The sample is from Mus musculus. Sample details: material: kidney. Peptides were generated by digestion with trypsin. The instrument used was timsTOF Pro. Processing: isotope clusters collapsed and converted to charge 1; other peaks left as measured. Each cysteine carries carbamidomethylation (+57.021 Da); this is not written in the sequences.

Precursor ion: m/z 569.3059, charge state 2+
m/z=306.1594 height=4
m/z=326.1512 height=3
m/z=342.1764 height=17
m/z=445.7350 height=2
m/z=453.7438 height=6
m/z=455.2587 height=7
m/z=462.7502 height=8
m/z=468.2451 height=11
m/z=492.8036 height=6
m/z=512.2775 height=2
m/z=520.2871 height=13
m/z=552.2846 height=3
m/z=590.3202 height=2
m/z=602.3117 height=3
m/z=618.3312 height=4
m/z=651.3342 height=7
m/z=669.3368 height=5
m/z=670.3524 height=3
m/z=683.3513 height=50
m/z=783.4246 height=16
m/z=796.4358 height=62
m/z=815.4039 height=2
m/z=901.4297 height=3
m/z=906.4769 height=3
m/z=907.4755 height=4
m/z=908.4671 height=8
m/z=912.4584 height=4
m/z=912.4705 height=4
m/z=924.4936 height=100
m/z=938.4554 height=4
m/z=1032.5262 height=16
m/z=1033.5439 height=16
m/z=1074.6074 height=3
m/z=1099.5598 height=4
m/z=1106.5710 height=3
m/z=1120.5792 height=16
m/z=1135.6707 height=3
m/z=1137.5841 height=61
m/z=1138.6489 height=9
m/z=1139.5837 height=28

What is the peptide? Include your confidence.
NVQLYK[hydroxyisobutyryl]MR (highly likely, 90%)

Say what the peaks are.
y2	306.1594
y3	520.2871
y4	683.3513
y5	796.4358
y6	924.4936
y6 2+	462.7502
b3	342.1764
b4	455.2587
y6-NH3	907.4755

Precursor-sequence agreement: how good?
The theoretical value, m/z 569.3079, yields a relative error of -3.5 ppm.

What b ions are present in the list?
b3 and b4.

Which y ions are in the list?
y2, y3, y4, y5 and y6.

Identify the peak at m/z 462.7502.
mz=462.7502; ion=y6 2+; description=the last 6 residues (QLYKMR), charge 2+